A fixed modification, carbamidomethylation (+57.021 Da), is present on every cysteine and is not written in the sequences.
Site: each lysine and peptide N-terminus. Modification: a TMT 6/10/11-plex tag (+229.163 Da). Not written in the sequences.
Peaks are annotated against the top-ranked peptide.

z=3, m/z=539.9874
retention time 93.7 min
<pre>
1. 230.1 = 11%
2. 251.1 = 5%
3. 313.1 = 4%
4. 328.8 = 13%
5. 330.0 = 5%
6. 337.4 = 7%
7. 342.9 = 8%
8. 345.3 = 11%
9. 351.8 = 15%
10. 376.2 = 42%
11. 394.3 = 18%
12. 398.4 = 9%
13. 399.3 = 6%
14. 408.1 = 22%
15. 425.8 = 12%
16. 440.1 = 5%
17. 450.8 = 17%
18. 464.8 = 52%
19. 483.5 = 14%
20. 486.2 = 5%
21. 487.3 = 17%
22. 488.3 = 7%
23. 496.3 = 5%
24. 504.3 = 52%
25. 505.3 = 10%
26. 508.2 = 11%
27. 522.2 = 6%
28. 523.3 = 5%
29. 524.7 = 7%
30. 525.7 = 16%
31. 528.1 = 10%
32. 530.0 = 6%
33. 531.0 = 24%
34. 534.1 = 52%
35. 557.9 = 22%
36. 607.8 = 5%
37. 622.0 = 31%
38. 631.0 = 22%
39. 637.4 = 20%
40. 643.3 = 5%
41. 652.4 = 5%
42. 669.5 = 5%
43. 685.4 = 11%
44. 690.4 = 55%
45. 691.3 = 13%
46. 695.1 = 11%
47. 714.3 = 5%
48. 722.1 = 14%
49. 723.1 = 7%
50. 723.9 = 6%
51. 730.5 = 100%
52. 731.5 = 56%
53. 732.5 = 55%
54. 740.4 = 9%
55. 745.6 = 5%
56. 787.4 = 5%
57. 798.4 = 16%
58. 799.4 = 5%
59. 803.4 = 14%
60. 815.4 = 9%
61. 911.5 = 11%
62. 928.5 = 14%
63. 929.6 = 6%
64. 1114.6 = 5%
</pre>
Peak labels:
376.2 → y1 +K
504.3 → y2 +Q
690.4 → y3 +W
803.4 → y4 +L
637.4 → y8++
345.3 → b1 +D
251.1 → b2++ +R
351.8 → b4++ +NS
815.4 → b5 +I
408.1 → b5++
928.5 → b6 +L
464.8 → b6++
1114.6 → b7 +W
557.9 → b7++
622.0 → b8++ +Q
486.2 → y2-H2O
487.3 → y2-NH3
798.4 → b5-NH3
911.5 → b6-NH3
534.1 → precursor-H2O+++
488.3 → y2-NH3 isotope
505.3 → y2 isotope
691.3 → y3 isotope
799.4 → b5-NH3 isotope
929.6 → b6 isotope
Peptide matches:
- DRNSILWQK (prob. 99%)
Molecular formula: C67[13C]8H122N18[15N]2O19 | Theoretical neutral mass: 1616.9404 Da | Mass error: -0.0 ppm | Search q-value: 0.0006 | Source protein: Titin (Ttn, A2ASS6) | Organism: Mus musculus | Residues whose order the peaks leave open: N3-S4

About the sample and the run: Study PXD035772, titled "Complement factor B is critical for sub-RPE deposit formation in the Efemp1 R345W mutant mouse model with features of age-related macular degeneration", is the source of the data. In terms of species, the sample is from Mus musculus. Whole eyes minus lens; reduction, alkylation, ethanol-chloroform precipitation, trypsin digestion, TMT11 labelling, pooled, high-pH reversed-phase fractionation into 12 fractions, SPS-MS3 on Orbitrap Fusion Lumos. The sample was digested using trypsin. Instrument: Orbitrap Fusion Lumos (fragmentation by CID). Expect fragment mass errors of up to 0.5 m/z.